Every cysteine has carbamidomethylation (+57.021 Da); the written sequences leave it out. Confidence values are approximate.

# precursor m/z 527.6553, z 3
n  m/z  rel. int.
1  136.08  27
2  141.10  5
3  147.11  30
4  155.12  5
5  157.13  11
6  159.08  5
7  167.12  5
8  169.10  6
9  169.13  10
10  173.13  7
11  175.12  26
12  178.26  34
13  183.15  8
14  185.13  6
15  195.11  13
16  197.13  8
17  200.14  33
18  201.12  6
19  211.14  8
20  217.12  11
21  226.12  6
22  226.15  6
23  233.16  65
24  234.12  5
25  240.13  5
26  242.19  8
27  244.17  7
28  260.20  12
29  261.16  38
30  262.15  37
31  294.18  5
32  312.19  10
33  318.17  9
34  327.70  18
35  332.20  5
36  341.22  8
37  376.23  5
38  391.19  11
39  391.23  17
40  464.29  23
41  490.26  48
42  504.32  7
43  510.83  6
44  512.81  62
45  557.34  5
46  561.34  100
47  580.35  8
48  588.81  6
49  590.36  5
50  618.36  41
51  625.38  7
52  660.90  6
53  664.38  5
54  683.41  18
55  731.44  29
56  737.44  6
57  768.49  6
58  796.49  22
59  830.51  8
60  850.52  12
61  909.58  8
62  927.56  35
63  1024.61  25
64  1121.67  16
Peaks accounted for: 167.12 -> int. PP-CO, 169.13 -> int. PV-CO, 175.12 -> y1, 195.11 -> int. PP, 197.13 -> int. PV, 200.14 -> int. AK, 226.15 -> int. KP, 233.16 -> a2, 242.19 -> int. IK, 261.16 -> b2, 262.15 -> y2, 294.18 -> int. PPV, 327.70 -> b6^2+, 332.20 -> b3, 376.23 -> b7^2+, 391.19 -> y3, 391.23 -> int. PPPV, 464.29 -> y8^2+, 490.26 -> y4, 504.32 -> int. PPPVI, 512.81 -> y9^2+, 557.34 -> b5, 561.34 -> y10^2+, 618.36 -> y5, 625.38 -> y11^2+, 660.90 -> y12^2+, 731.44 -> y6, 830.51 -> y7, 850.52 -> b8, 927.56 -> y8, 1024.61 -> y9, 1121.67 -> y10
Peptide candidates: {"LFAKPPPVIKVESR": "99%"}
Modifications: none
Elemental formula: C75H125N19O18
Calculated monoisotopic mass: 1579.9450 Da
Source protein: Probable ATP-dependent RNA helicase DHX37 (DHX37, Q8IY37)
Position in protein: 422-435
Residues whose order the peaks leave open: L1-F2

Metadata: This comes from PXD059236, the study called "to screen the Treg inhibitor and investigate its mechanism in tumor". Sampled organism(s): Homo sapiens. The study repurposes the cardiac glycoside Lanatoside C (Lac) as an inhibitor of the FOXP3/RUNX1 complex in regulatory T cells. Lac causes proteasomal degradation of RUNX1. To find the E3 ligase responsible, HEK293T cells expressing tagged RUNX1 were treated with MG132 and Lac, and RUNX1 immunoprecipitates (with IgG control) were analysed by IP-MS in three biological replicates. The sample: strain: HEK293T expressing RUNX1-Clu-Myc; genotype: overexpression of RUNX1-Clu-Myc; treatment: MG132 then Lanatoside C; dose: MG132 5 µM; time: MG132 1 h, then Lanatoside C 6 h. Digestion enzyme: trypsin. The peptide ions were fragmented by HCD; the mass spectrometer was Orbitrap Fusion Lumos.